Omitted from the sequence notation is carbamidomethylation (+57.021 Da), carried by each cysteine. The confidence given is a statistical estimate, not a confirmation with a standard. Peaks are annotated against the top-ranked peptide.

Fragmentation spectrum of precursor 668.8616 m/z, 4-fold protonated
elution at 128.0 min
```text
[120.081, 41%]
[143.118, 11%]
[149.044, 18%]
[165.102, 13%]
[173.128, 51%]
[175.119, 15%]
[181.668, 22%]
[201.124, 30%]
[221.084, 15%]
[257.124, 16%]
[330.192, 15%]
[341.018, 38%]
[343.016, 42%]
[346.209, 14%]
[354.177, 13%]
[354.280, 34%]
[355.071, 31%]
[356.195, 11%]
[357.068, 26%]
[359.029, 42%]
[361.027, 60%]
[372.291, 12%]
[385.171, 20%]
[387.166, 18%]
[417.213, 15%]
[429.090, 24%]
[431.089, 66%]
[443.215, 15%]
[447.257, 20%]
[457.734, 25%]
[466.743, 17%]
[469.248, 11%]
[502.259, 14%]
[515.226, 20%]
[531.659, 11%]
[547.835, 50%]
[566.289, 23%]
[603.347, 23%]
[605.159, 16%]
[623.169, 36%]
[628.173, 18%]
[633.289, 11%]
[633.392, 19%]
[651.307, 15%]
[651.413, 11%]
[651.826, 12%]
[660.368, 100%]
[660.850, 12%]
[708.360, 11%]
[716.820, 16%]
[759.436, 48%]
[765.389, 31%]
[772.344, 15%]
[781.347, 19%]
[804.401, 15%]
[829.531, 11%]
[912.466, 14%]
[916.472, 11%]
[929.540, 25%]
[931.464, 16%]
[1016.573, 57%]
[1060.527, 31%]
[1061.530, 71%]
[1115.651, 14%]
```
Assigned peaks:
346.209 y4
447.257 y5
603.347 y7
660.368 y8
759.436 y9
929.540 y11
1016.573 y12
1115.651 y13
201.124 b2
173.128 a2
257.124 internal-GGAA
Possible sequences: {"TVSGAATATTAAAGAVGGAAVSGIVGGVTGAAK": 0.90}
Molecular formula: C112H194N34O41 | Monoisotopic mass: 2671.4141 Da | Mass error: +1.2 ppm | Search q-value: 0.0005 | Protein: Possible transmembrane protein (Rv0426c, P96272) | Position in protein: 14-46 | Neutral mass: 2671.417 Da

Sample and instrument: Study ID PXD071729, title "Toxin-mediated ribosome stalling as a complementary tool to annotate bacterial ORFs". Sample source (organism): Mycobacterium tuberculosis H37Rv. The proteins had been digested by trypsin. Spectra from Orbitrap Eclipse.